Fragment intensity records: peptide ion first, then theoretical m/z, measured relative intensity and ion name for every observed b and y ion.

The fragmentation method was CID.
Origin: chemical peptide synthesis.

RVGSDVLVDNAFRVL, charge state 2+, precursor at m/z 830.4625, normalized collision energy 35
400.2303 | 2 [b4+]
515.2573 | 49 [b5+]
528.2776 | 1 [b10++]
534.3398 | 1 [y4+]
563.7962 | 4 [b11++]
573.3375 | 7 [y10++]
605.3770 | 5 [y5+]
614.3256 | 4 [b6+]
702.8777 | 6 [y13++]
715.3810 | 37 [b13++]
719.4199 | 100 [y6+]
727.4097 | 11 [b7+]
764.9152 | 12 [b14++]
834.4468 | 1 [y7+]
933.5153 | 4 [y8+]
941.5051 | 95 [b9+]
1046.5994 | 5 [y9+]
1055.5480 | 4 [b10+]
1126.5851 | 6 [b11+]
1145.6677 | 61 [y10+]
1260.6947 | 2 [y11+]
1273.6536 | 4 [b12+]
1404.7482 | 3 [y13+]
1503.8165 | 3 [y14+]

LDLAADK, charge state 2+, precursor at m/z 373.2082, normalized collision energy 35
147.1128 | 2 [y1+]
202.6106 | 2 [y4++]
229.1183 | 50 [b2+]
259.1526 | 2 [y5++]
262.1397 | 2 [y2+]
333.1768 | 18 [y3+]
342.2024 | 9 [b3+]
404.2140 | 29 [y4+]
413.2395 | 4 [b4+]
517.2980 | 100 [y5+]
599.3035 | 2 [b6+]
632.3250 | 23 [y6+]

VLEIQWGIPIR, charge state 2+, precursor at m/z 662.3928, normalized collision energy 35
213.1598 | 3 [b2+]
342.2024 | 7 [b3+]
385.2558 | 100 [y3+]
455.2864 | 6 [b4+]
498.3398 | 14 [y4+]
555.3613 | 28 [y5+]
556.3166 | 11 [y9++]
583.3450 | 11 [b5+]
741.4406 | 26 [y6+]
769.4243 | 17 [b6+]
826.4457 | 14 [b7+]
869.4992 | 19 [y7+]
939.5298 | 81 [b8+]
982.5833 | 11 [y8+]
1111.6259 | 10 [y9+]
1149.6666 | 5 [b10+]

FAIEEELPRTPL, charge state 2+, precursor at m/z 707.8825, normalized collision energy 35
219.1128 | 1 [b2+]
229.1547 | 5 [y2+]
330.2024 | 3 [y3+]
332.1969 | 2 [b3+]
461.2395 | 4 [b4+]
477.7664 | 1 [y8++]
486.3035 | 5 [y4+]
583.3562 | 100 [y5+]
590.2820 | 5 [b5+]
593.8088 | 4 [b10++]
598.8297 | 7 [y10++]
642.3351 | 3 [b11++]
696.4403 | 11 [y6+]
719.3246 | 9 [b6+]
825.4828 | 8 [y7+]
832.4087 | 48 [b7+]
929.4615 | 3 [b8+]
954.5255 | 8 [y8+]
1083.5681 | 8 [y9+]
1085.5626 | 4 [b9+]
1186.6102 | 14 [b10+]

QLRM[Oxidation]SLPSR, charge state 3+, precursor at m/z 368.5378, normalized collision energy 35
180.1055 | 7 [y3++]
262.1510 | 2 [y2+]
316.6629 | 3 [b5++]
353.6812 | 2 [y6++]
359.2037 | 100 [y3+]
421.7313 | 1 [b7++]
431.7318 | 3 [y7++]
472.2878 | 1 [y4+]
488.2738 | 2 [y8++]
545.2864 | 2 [b4+]
632.3185 | 2 [b5+]
745.4025 | 1 [b6+]

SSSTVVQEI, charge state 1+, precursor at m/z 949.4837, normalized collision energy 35
363.1510 | 2 [b4+]
389.2031 | 22 [y3+]
462.2195 | 14 [b5+]
488.2715 | 34 [y4+]
561.2878 | 28 [b6+]
587.3399 | 5 [y5+]
688.3876 | 5 [y6+]
689.3464 | 23 [b7+]
775.4196 | 7 [y7+]
818.3890 | 100 [b8+]

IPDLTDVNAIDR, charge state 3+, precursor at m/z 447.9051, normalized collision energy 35
175.1190 | 9 [y1+]
202.1186 | 7 [y3++]
237.6372 | 13 [y4++]
290.1459 | 47 [y2+]
294.6586 | 47 [y5++]
326.1711 | 4 [b3+]
344.1928 | 15 [y6++]
401.7063 | 7 [y7++]
403.2299 | 100 [y3+]
439.2551 | 65 [b4+]
474.2671 | 45 [y4+]
540.3028 | 5 [b5+]
588.3100 | 22 [y5+]
614.8120 | 9 [y11++]
655.3297 | 9 [b6+]
754.3981 | 13 [b7+]
868.4411 | 4 [b8+]

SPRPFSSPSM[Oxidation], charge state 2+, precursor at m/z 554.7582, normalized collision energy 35
166.0532 | 7 [y1+]
185.0921 | 2 [b2+]
253.0853 | 8 [y2+]
341.1932 | 21 [b3+]
350.1380 | 80 [y3+]
428.7192 | 6 [b8++]
437.1701 | 20 [y4+]
438.2459 | 4 [b4+]
462.7158 | 4 [y8++]
472.2352 | 5 [b9++]
511.2422 | 2 [y9++]
524.2021 | 5 [y5+]
585.3143 | 18 [b5+]
672.3464 | 23 [b6+]
759.3784 | 100 [b7+]
768.3232 | 23 [y7+]
856.4312 | 2 [b8+]
924.4244 | 1 [y8+]
943.4632 | 22 [b9+]

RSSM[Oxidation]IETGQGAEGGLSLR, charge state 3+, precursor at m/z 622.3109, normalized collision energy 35
244.1404 | 4 [b2+]
288.2030 | 14 [y2+]
360.6709 | 3 [b6++]
366.2060 | 4 [y7++]
375.2350 | 45 [y3+]
401.7245 | 3 [y8++]
411.1947 | 5 [b7++]
430.2352 | 6 [y9++]
439.7055 | 5 [b8++]
478.2079 | 5 [b4+]
488.3191 | 13 [y4+]
494.2645 | 19 [y10++]
503.7347 | 15 [b9++]
522.7753 | 29 [y11++]
532.2455 | 35 [b10++]
545.3406 | 38 [y5+]
567.7640 | 58 [b11++]
573.2991 | 14 [y12++]
591.2919 | 16 [b5+]
602.3621 | 100 [y6+]
632.2853 | 22 [b12++]
637.8204 | 2 [y13++]
660.7961 | 31 [b13++]
689.3068 | 18 [b14++]
694.3624 | 2 [y14++]
720.3345 | 20 [b6+]
731.4046 | 65 [y7+]
745.8488 | 53 [b15++]
789.3649 | 25 [b16++]
802.4418 | 19 [y8+]
811.3961 | 4 [y16++]
821.3822 | 11 [b7+]
845.9069 | 15 [b17++]
854.9122 | 1 [y17++]
859.4632 | 44 [y9+]
878.4036 | 6 [b8+]
987.5218 | 4 [y10+]
1006.4622 | 13 [b9+]
1044.5432 | 4 [y11+]
1063.4836 | 3 [b10+]
1134.5208 | 3 [b11+]
1145.5909 | 2 [y12+]

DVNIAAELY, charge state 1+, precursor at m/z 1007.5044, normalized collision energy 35
442.2296 | 2 [b4+]
513.2667 | 4 [b5+]
566.2820 | 2 [y5+]
584.3038 | 6 [b6+]
679.3661 | 1 [y6+]
713.3464 | 34 [b7+]
793.4091 | 1 [y7+]
826.4305 | 100 [b8+]

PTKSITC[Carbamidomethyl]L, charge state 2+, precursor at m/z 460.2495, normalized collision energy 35
132.1019 | 2 [y1+]
199.1077 | 21 [b2+]
292.1326 | 81 [y2+]
314.6869 | 4 [b6++]
327.2027 | 28 [b3+]
393.1802 | 65 [y3+]
394.7022 | 100 [b7++]
411.7231 | 2 [y7++]
414.2347 | 21 [b4+]
506.2643 | 6 [y4+]
527.3188 | 33 [b5+]
593.2963 | 11 [y5+]
628.3665 | 66 [b6+]
721.3913 | 78 [y6+]
788.3971 | 24 [b7+]
822.4390 | 61 [y7+]